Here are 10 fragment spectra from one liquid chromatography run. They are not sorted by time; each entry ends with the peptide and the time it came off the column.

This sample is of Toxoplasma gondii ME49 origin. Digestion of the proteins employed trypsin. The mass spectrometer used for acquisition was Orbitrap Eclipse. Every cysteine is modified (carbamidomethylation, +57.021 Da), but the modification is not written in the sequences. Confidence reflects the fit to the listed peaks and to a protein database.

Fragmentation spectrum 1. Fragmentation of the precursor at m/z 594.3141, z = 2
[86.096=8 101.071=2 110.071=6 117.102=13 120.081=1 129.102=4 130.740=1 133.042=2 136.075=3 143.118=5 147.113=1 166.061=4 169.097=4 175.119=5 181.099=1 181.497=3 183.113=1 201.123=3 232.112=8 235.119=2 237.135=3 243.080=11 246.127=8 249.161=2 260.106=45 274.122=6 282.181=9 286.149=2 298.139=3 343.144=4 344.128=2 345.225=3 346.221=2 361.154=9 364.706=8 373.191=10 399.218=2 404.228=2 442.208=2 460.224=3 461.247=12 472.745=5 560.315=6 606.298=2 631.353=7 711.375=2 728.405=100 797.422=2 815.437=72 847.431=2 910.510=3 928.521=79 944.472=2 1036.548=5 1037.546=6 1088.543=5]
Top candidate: VCLSPAVGTQR, probability 99%
Assigned peaks:
86.096	Imm-L/I
101.071	Imm-Q
133.042	Imm-C(cam)
169.097	int(PA)
175.119	y1
183.113	int(LS-18)
201.123	int(LS)
232.112	a2
246.127	int(CL-28)
260.106	b2
274.122	int(CL)
286.149	y2-17
343.144	int(CLS-18)
361.154	int(CLS)
364.706	y7(2+)
373.191	b3
399.218	y8-18(2+)
404.228	y3
442.208	b4-18
460.224	b4
461.247	y4
560.315	y5
631.353	y6
711.375	y7-17
728.405	y7
797.422	y8-18
815.437	y8
910.510	y9-18
928.521	y9
1088.543	y10
Recorded at 35.0 min

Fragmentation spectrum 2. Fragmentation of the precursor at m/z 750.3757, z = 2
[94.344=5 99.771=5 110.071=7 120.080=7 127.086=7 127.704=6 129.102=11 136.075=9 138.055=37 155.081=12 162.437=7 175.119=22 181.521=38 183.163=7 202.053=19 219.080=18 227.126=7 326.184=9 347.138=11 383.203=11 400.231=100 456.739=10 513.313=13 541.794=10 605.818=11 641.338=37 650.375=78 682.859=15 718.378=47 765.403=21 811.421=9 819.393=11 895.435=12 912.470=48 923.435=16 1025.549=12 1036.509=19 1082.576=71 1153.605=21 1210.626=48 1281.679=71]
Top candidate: AM[Oxidation]AGAGLFDHLPQR, probability 99%
Assigned peaks:
110.071	Imm-H
120.080	Imm-F
155.081	b2-64
175.119	y1
219.080	b2
347.138	b4
383.203	y3-17
400.231	y3
456.739	y7(2+)
513.313	y4
541.794	y9(2+)
605.818	y11(2+)
641.338	y12(2+)
650.375	y5
718.378	p-64(2+)
765.403	y6
895.435	y7-17
912.470	y7
923.435	b10-64
1025.549	y8
1082.576	y9
1153.605	y10
1210.626	y11
1281.679	y12
Recorded at 56.0 min

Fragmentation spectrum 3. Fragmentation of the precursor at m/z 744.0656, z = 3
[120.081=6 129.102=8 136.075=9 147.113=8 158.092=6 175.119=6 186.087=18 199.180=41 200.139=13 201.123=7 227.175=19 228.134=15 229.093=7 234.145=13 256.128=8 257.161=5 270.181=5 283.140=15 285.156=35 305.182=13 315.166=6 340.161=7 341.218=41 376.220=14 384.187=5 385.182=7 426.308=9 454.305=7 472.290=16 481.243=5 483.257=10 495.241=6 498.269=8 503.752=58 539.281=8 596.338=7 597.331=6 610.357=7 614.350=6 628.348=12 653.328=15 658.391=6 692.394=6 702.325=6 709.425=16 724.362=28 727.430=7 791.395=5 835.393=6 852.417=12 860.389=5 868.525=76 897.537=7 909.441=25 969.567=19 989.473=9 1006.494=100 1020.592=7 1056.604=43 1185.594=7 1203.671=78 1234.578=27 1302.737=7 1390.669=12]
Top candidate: IINISSVIGVGGNPGQANYAASK, probability 99%
Assigned peaks:
129.102	y1-18
136.075	Imm-Y
147.113	y1
158.092	int(GQ-28)
186.087	int(GQ)
199.180	a2
200.139	int(IN-28)
201.123	int(IS)
227.175	b2
228.134	int(IN)
229.093	int(GGN)
234.145	y2
270.181	int(VIG)
283.140	int(PGQ)
305.182	y3
315.166	int(NIS)
341.218	b3
376.220	y4
426.308	a4
454.305	b4
495.241	y10-17(2+)
503.752	y10(2+)
539.281	y5
610.357	b6-18
653.328	y6
709.425	b7-18
724.362	y7
727.430	b7
835.393	y8-17
852.417	y8
897.537	b9
909.441	y9
989.473	y10-17
1006.494	y10
1234.578	y13
1390.669	y15
Recorded at 85.1 min

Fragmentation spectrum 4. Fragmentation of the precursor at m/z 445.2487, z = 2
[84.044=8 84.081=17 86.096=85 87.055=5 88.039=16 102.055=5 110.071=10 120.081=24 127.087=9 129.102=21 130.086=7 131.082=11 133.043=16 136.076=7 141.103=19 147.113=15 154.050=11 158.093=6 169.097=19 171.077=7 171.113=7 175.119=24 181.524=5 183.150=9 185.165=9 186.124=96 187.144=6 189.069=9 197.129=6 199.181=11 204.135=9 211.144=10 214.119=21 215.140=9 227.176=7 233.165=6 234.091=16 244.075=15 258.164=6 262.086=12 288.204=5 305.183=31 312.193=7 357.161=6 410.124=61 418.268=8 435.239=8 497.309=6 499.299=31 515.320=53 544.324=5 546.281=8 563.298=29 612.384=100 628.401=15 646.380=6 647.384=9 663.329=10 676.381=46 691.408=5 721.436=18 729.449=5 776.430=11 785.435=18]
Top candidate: NVIQM[Oxidation]LR, probability 99%
Assigned peaks:
84.044	Imm-Q-17
86.096	Imm-L/I
87.055	a1
158.093	y1-17
175.119	y1
186.124	a2
214.119	b2
288.204	y2
435.239	y3
499.299	y4-64
563.298	y4
612.384	y5-64
676.381	y5
Recorded at 31.2 min

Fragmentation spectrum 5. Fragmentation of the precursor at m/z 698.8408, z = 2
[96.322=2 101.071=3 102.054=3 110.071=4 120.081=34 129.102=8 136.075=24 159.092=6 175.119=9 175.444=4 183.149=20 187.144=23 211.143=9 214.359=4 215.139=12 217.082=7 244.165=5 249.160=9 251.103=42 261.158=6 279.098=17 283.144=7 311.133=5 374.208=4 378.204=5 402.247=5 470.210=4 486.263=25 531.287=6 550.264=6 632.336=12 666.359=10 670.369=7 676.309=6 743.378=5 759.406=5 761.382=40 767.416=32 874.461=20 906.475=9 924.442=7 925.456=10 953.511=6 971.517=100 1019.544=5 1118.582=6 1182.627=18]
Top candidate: DYFPIETEVGAR, probability 99%
Assigned peaks:
102.054	Imm-E
120.081	Imm-F
136.075	Imm-Y
175.119	y1
183.149	int(PI-28)
211.143	int(PI)
251.103	a2
279.098	b2
402.247	y4
486.263	y9(2+)
531.287	y5
632.336	y6
743.378	y7-18
761.382	y7
874.461	y8
953.511	y9-18
971.517	y9
1118.582	y10
Recorded at 76.0 min

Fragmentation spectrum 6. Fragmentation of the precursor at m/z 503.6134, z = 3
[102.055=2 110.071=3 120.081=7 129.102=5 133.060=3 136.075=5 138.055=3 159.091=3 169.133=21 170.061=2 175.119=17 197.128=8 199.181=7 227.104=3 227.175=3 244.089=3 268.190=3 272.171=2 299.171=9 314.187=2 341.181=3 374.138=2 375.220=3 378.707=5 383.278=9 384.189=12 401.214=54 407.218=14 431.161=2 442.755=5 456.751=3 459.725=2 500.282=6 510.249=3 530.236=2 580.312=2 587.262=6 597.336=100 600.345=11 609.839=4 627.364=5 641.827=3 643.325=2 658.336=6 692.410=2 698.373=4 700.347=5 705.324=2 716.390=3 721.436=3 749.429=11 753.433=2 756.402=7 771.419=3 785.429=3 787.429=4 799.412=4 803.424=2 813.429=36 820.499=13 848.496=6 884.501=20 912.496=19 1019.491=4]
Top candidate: LLRPM[Oxidation]EGVPVPER, probability 99%
Assigned peaks:
102.055	Imm-E
169.133	int(VP-28)
175.119	y1
197.128	int(VP)
199.181	a2
227.104	int(PE)
227.175	b2
299.171	y5(2+)
314.187	b5(2+)
374.138	int(PM[Oxidation]E)
378.707	b6(2+)
383.278	b3
384.189	y3-17
401.214	y3
407.218	b7(2+)
431.161	int(PM[Oxidation]EG)
456.751	b8(2+)
500.282	y4
530.236	int(RPM[Oxidation]E)
580.312	y5-17
597.336	y5
627.364	b5
641.827	y11(2+)
692.410	b6-64
698.373	y12(2+)
749.429	b7-64
756.402	b6
785.429	a7
813.429	b7
848.496	b8-64
884.501	a8
912.496	b8
Recorded at 43.6 min

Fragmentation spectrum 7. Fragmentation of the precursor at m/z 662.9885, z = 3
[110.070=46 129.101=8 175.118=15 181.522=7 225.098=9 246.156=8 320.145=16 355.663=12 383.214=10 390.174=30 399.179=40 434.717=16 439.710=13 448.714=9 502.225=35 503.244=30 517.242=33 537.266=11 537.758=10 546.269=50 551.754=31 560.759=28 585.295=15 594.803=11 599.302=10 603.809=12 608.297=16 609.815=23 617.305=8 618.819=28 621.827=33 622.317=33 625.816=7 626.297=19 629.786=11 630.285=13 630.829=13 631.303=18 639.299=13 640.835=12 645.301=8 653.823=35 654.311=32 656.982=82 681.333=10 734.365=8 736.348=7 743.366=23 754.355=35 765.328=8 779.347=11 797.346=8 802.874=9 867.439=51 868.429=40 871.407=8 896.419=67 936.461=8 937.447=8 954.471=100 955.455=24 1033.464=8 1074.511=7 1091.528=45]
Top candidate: RTEDHASVHSIQNEHAR, probability 99%
Assigned peaks:
110.070	Imm-H
175.118	y1
225.098	int(HS)
246.156	y2
320.145	b5(2+)
355.663	b6(2+)
383.214	y3
390.174	b7-18(2+)
399.179	b7(2+)
439.710	b8-18(2+)
448.714	b8(2+)
502.225	b4
517.242	b9(2+)
537.266	y9-18(2+)
537.758	y9-17(2+)
546.269	y9(2+)
551.754	b10-18(2+)
560.759	b10(2+)
617.305	b11(2+)
626.297	y5
656.982	p-18(3+)
681.333	b12(2+)
734.365	y13-18(2+)
736.348	y6-18
743.366	y13(2+)
754.355	y6
779.347	b7-18
797.346	b7
802.874	b14(2+)
867.439	y7
868.429	a8
871.407	b15(2+)
896.419	b8
936.461	y8-18
937.447	y8-17
954.471	y8
1074.511	y9-17
1091.528	y9
Recorded at 12.2 min

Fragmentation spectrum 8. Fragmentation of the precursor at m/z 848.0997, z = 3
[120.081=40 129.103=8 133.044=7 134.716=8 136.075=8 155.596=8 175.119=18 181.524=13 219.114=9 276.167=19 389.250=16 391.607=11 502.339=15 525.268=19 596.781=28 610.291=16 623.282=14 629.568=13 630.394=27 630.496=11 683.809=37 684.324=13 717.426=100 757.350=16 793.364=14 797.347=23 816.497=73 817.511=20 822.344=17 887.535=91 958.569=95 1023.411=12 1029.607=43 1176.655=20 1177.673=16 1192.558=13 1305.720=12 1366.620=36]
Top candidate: SSPESTHAPETLEFAAAVSQLLTR, probability 99%
Assigned peaks:
120.081	Imm-F
175.119	y1
219.114	int(FA)
276.167	y2
389.250	y3
502.339	y4
610.291	b12-18(2+)
623.282	int(PESTHA)
630.394	y5
683.809	b13(2+)
717.426	y6
757.350	b14(2+)
797.347	b8
816.497	y7
887.535	y8
958.569	y9
1029.607	y10
1176.655	y11
1305.720	y12
1366.620	b13
Recorded at 109.0 min

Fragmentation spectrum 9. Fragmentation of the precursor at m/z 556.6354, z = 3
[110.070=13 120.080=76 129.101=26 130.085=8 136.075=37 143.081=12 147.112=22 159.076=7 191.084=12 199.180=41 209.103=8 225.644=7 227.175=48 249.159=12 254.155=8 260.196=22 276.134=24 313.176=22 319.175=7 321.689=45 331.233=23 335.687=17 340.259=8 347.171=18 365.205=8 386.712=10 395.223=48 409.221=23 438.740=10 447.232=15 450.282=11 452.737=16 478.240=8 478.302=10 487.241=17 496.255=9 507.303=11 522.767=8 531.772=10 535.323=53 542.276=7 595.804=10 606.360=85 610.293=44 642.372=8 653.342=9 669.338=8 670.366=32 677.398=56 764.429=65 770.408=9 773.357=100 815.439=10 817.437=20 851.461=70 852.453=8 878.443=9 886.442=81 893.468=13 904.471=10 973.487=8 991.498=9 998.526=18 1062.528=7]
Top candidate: KLAHGYFSSAAGFALK, probability 99%
Assigned peaks:
110.070	Imm-H
120.080	Imm-F
129.101	y1-18
130.085	y1-17
136.075	Imm-Y
143.081	int(AA)
147.112	y1
159.076	int(SA)
209.103	int(AH)
225.644	b4(2+)
254.155	b5(2+)
260.196	y2
276.134	int(AGF)
331.233	y3
335.687	b6(2+)
347.171	int(AAGF)
409.221	b7(2+)
450.282	b4
452.737	b8(2+)
478.302	y4
496.255	b9(2+)
507.303	b5
522.767	b10-18(2+)
531.772	b10(2+)
535.323	y5
595.804	b12(2+)
606.360	y6
642.372	a6
653.342	b6-17
669.338	b13(2+)
670.366	b6
677.398	y7
764.429	y8
770.408	y15(2+)
817.437	b7
851.461	y9
904.471	b8
973.487	b9-18
991.498	b9
998.526	y10
1062.528	b10
Recorded at 55.4 min

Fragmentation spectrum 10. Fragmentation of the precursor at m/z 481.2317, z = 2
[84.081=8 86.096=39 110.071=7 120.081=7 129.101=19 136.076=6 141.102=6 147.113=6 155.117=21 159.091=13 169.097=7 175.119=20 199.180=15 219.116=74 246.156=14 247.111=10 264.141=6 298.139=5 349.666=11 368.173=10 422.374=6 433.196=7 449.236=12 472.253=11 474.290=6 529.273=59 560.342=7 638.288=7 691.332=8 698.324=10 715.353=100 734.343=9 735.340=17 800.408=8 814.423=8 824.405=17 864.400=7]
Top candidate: M[Oxidation]VWGPEAR, probability 99%
Assigned peaks:
159.091	Imm-W
175.119	y1
219.116	a2
246.156	y2
247.111	b2
298.139	int(PEA)
349.666	y6-17(2+)
449.236	p-64(2+)
472.253	y4
529.273	y5
698.324	y6-17
715.353	y6
814.423	y7
Recorded at 27.7 min